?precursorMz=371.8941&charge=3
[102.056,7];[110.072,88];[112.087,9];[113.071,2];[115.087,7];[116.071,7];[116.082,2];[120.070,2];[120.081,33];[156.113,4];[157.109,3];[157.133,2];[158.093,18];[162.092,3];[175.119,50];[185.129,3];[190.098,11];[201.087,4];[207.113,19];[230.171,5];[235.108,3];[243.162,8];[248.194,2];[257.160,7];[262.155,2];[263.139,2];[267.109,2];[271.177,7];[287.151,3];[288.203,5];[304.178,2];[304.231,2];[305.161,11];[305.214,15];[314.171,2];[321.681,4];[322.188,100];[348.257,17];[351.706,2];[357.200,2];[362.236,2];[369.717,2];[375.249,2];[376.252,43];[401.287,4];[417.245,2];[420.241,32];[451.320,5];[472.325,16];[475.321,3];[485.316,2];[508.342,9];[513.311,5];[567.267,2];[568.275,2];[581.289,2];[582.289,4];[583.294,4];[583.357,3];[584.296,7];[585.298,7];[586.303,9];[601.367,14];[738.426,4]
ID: [TMTpro]-AHEAILR
Match probability: 99%
Elemental formula: C43[13C]7H85N13[15N]2O13; Precursor error: -2.0 ppm; Explained intensity: 51%; Bond coverage: 6 of 6; Measured neutral mass: 1112.660 Da; Order taken from the database: none
Peak annotations: 102.06 -> imm(E), 110.07 -> imm(H), 112.09 -> imm(R-NH3), 157.11 -> y1-H2O, 157.13 -> internal AI-CO, 158.09 -> y1-NH3, 175.12 -> y1, 185.13 -> internal AI, 201.09 -> internal EA, 257.16 -> b2++, 267.11 -> internal HE, 271.18 -> y2-NH3, 288.20 -> y2, 305.21 -> tag ion, 314.17 -> internal EAI, 321.68 -> b3++, 348.26 -> a1, 357.20 -> b4++, 369.72 -> y6++, 376.25 -> b1, 401.29 -> y3, 472.33 -> y4, 485.32 -> a2, 513.31 -> b2, 583.36 -> y5-H2O, 601.37 -> y5, 738.43 -> y6

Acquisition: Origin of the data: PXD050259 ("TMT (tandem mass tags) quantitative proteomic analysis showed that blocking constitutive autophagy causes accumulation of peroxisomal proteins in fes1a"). Species sampled: Arabidopsis thaliana. Sample details: material: seedlings; medium: MS solid medium. Enzyme: trypsin. Data were collected with HCD fragmentation on Q Exactive HF.